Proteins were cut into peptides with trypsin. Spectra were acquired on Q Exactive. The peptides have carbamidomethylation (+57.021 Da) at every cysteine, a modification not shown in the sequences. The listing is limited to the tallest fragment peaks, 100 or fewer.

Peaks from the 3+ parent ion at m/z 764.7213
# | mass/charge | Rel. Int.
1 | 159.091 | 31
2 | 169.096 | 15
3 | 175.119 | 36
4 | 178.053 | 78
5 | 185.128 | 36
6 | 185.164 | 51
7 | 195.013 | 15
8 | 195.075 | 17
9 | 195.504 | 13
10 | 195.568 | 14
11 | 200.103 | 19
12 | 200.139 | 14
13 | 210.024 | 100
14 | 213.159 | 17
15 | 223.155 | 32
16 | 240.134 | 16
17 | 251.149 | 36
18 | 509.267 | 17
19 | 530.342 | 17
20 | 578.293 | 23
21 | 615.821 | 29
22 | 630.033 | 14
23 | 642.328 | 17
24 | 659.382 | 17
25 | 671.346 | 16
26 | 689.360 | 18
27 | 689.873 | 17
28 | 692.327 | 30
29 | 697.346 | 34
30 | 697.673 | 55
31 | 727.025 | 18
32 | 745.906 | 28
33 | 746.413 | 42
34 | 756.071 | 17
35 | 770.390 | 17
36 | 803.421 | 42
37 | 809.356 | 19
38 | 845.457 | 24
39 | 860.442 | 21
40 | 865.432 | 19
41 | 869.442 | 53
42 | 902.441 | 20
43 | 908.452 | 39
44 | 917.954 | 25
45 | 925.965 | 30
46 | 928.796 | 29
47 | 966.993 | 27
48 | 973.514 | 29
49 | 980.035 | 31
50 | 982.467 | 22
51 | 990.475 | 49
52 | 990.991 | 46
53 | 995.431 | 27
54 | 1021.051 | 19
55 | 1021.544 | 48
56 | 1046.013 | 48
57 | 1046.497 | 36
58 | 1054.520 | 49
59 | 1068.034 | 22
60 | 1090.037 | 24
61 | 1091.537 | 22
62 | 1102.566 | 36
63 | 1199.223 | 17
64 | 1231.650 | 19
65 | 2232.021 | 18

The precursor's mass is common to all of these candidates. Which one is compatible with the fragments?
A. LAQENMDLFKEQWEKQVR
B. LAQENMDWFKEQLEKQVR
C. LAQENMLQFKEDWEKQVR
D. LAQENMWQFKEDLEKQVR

A fits best. Count of matched b and y ions: 15 for A, 10 for B, 10 for C and 9 for D.

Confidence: confident
Peak labels: y1 at 175.119, y4 at 530.342, y5 at 659.382, y6 at 845.457, y7 at 973.514, y8 at 1102.566, y9++ at 615.821, y10++ at 689.360, y11++ at 745.906, y12++ at 803.421, y14++ at 925.965, y15++ at 990.475, y16++ at 1054.520, y17++ at 1090.037, y17+++ at 727.025, b2 at 185.128, y13-NH3++ at 860.442, y16-NH3++ at 1046.013, W immonium at 159.091, y11++ isotope at 746.413